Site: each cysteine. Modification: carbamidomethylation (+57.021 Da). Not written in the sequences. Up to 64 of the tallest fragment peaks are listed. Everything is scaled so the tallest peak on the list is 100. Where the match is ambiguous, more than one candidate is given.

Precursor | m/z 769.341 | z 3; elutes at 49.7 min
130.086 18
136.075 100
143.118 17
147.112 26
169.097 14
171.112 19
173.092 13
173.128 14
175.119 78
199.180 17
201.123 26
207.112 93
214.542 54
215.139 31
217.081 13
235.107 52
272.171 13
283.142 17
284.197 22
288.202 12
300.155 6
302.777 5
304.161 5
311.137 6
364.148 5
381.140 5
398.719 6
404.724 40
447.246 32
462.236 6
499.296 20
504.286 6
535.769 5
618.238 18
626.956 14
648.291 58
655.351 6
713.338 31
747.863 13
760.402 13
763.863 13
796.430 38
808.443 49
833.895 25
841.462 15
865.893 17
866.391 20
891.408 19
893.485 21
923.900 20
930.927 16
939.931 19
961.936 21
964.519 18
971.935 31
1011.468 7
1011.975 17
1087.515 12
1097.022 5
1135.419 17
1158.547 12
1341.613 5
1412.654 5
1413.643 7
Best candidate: AYEPDGM[Oxidation]TPEEFDTFGATRR
Conf.: 0.90
Modified residues: oxidation on M7
Molecular formula: C99H144N26O36S
Calculated monoisotopic mass: 2304.9957 Da
What each peak is: 175.119 = y1 | 808.443 = y7 | 404.724 = y7 2+ | 462.236 = y8 2+ | 535.769 = y9 2+ | 713.338 = y12 2+ | 763.863 = y13 2+ | 865.893 = y15 2+ | 971.935 = y17 2+ | 648.291 = y17 3+ | 235.107 = b2 | 364.148 = b3 | 833.895 = y15-CH4SO 2+ | 939.931 = y17-CH4SO 2+ | 207.112 = a2 | 618.238 = internal PEEFD | 136.075 = immonium Y | 866.391 = y15 2+ isotope

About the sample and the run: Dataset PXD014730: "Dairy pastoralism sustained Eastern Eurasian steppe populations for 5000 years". Dental calculus demineralized, proteins extracted with a modified SP3 protocol, digested and analysed by LC-MS/MS on a Thermo Q Exactive. Sample details: organism: Homo sapiens (ancient); material: dental calculus; extract: demineralized, SP3 protein extraction. Cleavage enzyme: trypsin. The mass spectrometer was Q Exactive.